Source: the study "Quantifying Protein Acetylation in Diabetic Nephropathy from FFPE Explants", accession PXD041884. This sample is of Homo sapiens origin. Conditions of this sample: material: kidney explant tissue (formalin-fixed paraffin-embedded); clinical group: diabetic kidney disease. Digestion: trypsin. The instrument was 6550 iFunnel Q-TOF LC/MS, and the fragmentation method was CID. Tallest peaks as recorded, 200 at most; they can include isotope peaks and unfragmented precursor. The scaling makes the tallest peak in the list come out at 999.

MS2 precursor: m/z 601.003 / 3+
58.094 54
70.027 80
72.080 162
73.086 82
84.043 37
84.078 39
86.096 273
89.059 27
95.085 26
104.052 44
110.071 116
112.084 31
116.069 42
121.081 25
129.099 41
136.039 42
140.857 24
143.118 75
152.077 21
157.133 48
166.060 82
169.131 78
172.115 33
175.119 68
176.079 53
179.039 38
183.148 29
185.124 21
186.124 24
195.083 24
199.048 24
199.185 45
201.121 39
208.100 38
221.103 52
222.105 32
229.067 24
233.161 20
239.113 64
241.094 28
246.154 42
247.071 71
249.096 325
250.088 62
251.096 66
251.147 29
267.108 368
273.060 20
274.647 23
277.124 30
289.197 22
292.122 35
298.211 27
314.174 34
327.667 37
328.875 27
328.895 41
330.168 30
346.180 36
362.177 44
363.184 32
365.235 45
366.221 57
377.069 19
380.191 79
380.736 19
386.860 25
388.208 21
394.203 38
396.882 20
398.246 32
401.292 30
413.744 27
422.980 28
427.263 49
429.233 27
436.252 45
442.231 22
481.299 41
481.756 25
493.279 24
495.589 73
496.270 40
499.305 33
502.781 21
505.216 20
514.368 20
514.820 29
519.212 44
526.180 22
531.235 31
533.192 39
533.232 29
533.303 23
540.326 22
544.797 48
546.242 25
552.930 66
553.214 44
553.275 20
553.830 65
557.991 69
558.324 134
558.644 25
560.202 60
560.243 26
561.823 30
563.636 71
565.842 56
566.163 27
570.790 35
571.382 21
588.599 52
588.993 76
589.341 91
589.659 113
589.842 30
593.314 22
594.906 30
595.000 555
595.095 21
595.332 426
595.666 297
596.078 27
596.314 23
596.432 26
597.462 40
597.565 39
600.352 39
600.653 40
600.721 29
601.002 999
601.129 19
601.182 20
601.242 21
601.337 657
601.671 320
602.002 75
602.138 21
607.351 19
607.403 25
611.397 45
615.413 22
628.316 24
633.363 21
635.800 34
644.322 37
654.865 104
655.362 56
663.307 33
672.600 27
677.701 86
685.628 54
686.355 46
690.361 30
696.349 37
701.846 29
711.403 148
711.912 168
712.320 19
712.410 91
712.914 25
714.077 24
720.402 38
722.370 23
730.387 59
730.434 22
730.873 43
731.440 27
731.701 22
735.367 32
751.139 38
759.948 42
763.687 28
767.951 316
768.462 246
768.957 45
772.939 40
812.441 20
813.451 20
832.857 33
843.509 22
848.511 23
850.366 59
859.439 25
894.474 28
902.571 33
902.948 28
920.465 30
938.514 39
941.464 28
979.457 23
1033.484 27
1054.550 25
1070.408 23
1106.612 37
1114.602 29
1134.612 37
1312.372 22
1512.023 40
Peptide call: unassigned
Precursor neutral mass: 1799.987 Da